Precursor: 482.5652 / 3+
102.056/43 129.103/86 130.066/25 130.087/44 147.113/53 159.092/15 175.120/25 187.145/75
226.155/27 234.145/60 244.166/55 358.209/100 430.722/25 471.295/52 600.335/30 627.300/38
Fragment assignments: 102.056 imm E, 129.103 b2²⁺, 130.087 y1-NH3, 147.113 y1, 226.155 y2-H2O, 244.166 y2, 358.209 y4, 471.295 y5, 600.335 y6
Potential peptides:
1. KKDDDDEEIGGPK 99%
Molecular formula: C59H96N16O26 | Precursor error: +3.9 ppm | Share of listed intensity explained: 65% | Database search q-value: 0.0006 | Observed mass: 1444.674 Da | Residues whose order the peaks leave open: D3-E7

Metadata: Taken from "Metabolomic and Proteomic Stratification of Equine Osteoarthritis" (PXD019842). The sample derives from Equus caballus. Sample details: material: synovial fluid; extract: ProteoMiner depleted. The proteins were cleaved with trypsin. Data acquired on Q Exactive.